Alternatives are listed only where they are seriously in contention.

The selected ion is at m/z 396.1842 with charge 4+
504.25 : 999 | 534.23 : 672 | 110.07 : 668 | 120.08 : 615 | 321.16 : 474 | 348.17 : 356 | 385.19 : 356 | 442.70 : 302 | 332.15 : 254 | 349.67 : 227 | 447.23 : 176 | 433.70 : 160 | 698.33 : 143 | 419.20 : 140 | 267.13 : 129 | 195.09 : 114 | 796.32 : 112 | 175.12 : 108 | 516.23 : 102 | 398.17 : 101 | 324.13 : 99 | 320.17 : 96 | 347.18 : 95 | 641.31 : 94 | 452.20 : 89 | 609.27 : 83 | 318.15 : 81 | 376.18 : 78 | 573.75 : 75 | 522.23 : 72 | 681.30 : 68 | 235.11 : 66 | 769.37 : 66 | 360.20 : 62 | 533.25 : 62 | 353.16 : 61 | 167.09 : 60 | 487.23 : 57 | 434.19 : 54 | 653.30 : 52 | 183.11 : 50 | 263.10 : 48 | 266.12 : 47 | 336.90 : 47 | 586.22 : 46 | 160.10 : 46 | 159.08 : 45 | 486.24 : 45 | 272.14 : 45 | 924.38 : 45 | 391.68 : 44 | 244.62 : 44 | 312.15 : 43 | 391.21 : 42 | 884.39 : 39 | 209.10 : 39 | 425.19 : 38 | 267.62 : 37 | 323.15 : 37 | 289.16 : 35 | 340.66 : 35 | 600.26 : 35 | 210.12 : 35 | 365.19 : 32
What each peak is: {"175.12": "y1 +R", "289.16": "y2 +N", "360.20": "y3 +A", "447.23": "y4 +S", "504.25": "y5 +G", "641.31": "y6 +H", "321.16": "y6++", "769.37": "y8 +AG", "385.19": "y8++", "516.23": "y10++ +FD", "573.75": "y11++ +D", "609.27": "y12++ +A", "452.20": "y13+++ +H", "365.19": "b3 +QVH", "698.33": "b6 +ADF", "349.67": "b6++", "884.39": "b8 +DA", "442.70": "b8++", "272.14": "y2-NH3", "486.24": "y5-H2O", "487.23": "y5-NH3", "312.15": "y6-H2O++", "376.18": "y8-H2O++", "600.26": "y12-H2O++", "210.12": "b2-H2O", "347.18": "b3-H2O", "348.17": "b3-NH3", "419.20": "b4-NH3", "533.25": "b5-H2O", "534.23": "b5-NH3", "267.13": "b5-H2O++", "267.62": "b5-NH3++", "681.30": "b6-NH3", "340.66": "b6-H2O++", "796.32": "b7-NH3", "398.17": "b7-H2O++", "433.70": "b8-H2O++", "434.19": "b8-NH3++", "924.38": "b9-NH3", "391.68": "parent-H2O++++", "159.08": "internal SA", "167.09": "internal GH-CO", "195.09": "internal GH", "209.10": "internal HA", "235.11": "internal DF-CO", "263.10": "internal DF", "266.12": "internal AGH", "323.15": "internal AGHG", "324.13": "internal HAD", "353.16": "internal HGSA", "110.07": "imm(H)", "120.08": "imm(F)"}
First choice: QVHADFDAGHGSANR [0.99]
Modified residues: none | Elemental formula: C65H96N24O23 | Monoisotopic mass: 1580.7080 Da | Precursor error: -0.2 ppm | Intensity explained: 90%

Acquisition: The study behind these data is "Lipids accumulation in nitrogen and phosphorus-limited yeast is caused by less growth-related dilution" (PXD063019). The study's record names Yarrowia lipolytica and Rhodotorula toruloides. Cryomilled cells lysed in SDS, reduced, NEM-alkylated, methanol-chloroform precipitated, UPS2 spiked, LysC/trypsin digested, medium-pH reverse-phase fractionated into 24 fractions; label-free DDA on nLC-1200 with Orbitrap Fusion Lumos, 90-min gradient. Conditions of this sample: strain: IFO0880; material: cells; method: label-free data-dependent acquisition, Orbitrap Fusion Lumos. The protease here was trypsin. The fragments were produced by HCD.